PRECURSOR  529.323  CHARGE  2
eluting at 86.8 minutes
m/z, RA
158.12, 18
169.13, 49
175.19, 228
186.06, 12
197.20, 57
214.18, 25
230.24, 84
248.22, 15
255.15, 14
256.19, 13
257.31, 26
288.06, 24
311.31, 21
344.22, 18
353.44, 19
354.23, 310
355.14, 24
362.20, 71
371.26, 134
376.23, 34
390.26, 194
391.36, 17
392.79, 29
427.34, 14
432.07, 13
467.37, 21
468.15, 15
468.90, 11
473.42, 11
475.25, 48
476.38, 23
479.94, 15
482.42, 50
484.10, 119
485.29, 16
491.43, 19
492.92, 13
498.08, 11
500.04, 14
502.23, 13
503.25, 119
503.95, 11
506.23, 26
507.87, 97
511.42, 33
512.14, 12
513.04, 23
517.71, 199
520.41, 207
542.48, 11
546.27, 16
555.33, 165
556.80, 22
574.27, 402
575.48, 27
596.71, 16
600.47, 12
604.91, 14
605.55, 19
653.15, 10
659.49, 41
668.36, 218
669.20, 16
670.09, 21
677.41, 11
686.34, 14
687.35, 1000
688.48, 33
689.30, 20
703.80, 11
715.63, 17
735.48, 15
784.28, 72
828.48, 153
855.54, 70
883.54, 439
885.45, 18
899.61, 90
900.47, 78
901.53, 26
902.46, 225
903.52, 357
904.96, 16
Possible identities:
1) (tmt)-C(cam)LALPVR: 0.99
Modifications: a TMT 6/10/11-plex tag on the N-terminus and carbamidomethylation on C1 | Molecular formula: C44[13C]4H85N12[15N]O11S | Explained intensity: 62% | Bond coverage: 6 of 6 | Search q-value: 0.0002 | Source protein: 40S ribosomal protein S7 (PAPYR_4824, A0ABQ8UJ93) | Protein positions: 100-106 | Taxon: Paratrimastix pyriformis | Precursor neutral mass: 1056.631 Da
Assigned peaks: y1 175.19, y3-17 354.23, y3-17 13C 355.14, a1 362.20, y3 371.26, b1 390.26, b1 13C 391.36, a2 475.25, y4 484.10, b2 503.25, p-18(2+) 520.41, y5 555.33, b3 574.27, y6 668.36, y6 13C 669.20, b4 687.35, b4 13C 688.48, b5 784.28, a6 855.54, b6 883.54

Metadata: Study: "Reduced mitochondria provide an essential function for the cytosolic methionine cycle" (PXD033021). The sample was obtained from Paratrimastix pyriformis. Conditions of this sample: material: cells; tmt channels: differential centrifugation subcellular fractions (LOPIT). Digestion enzyme: trypsin. Instrument: Orbitrap Fusion; fragmentation: CID. Fragment m/z values are accurate only to about 0.5.